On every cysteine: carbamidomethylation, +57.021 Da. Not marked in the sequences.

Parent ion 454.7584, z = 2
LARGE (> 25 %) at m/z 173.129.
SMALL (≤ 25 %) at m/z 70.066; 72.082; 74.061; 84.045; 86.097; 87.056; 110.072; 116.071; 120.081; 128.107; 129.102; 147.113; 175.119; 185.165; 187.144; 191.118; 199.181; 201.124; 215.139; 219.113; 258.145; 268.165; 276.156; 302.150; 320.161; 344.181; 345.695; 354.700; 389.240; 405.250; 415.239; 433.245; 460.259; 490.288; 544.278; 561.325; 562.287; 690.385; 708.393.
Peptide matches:
#1 SIFATLEK | 0.99
Precursor mass error: +0.8 ppm; Matched intensity: 90%; Cleavages seen: 6 of 7; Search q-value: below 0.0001; Source protein: DctP family TRAP transporter solute-binding subunit (H16_A1328, Q0KC03); Location: 134-141; Measured neutral mass: 907.502 Da; Residues whose order the peaks leave open: S1-I2
Matched peaks: 74.061 imm. T; 84.045 imm. E-H2O; 86.097 imm. L/I; 120.081 imm. F; 129.102 y1-H2O; 147.113 y1; 173.129 a2; 187.144 internal TL-CO; 191.118 internal FA-CO; 201.124 b2; 215.139 internal TL; 219.113 internal FA; 258.145 y2-H2O; 276.156 y2; 302.150 internal FAT-H2O; 320.161 internal FAT; 344.181 internal TLE; 345.695 y6-H2O++; 354.700 y6++; 389.240 y3; 433.245 internal IFAT; 490.288 y4; 561.325 y5; 690.385 y6-H2O; 708.393 y6

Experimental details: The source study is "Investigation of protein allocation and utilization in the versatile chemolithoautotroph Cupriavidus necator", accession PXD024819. Organism: Cupriavidus necator H16. Conditions of this sample: strain: H16 (DSM 428); genome: GCA_000009285.2; material: whole cells; setting: chemostat steady state; medium: minimal medium, ammonium limitation (fructose carbon source); dilution rate: 0.25 per hour. The proteins were cleaved with trypsin. Tandem mass spectra were obtained on Q Exactive HF by means of HCD fragmentation.